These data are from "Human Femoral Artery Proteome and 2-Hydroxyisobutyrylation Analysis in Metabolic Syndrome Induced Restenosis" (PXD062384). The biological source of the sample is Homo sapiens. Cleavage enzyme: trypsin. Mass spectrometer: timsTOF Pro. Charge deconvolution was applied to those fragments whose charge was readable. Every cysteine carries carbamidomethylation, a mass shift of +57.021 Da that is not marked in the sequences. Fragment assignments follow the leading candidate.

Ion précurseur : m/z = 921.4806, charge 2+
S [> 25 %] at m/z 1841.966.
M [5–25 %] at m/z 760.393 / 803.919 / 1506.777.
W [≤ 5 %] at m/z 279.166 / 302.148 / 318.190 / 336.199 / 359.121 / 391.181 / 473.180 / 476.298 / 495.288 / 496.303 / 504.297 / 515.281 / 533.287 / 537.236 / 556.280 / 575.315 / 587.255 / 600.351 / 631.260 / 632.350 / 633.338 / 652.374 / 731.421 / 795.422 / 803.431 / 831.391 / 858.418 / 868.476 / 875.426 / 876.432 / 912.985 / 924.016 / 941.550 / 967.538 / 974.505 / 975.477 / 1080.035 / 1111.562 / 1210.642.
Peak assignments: 533.287: y5, 731.421: y7, 1210.642: y10, 632.350: b5, 795.422: b6, 1111.562: b8, 556.280: b8++, 515.281: y5-H2O, 912.985: precursor-NH3++
Rank 1: QALRYYRCVVSEGLK
Match probability: 90%
Matched intensity: 10%
Backbone bonds with an ion: 4 of 14
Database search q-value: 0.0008
Taxon: Homo sapiens
Measured neutral mass: 1840.947 Da
Stretches of unproven order: Q1-Y5, R7-C8, S11-K15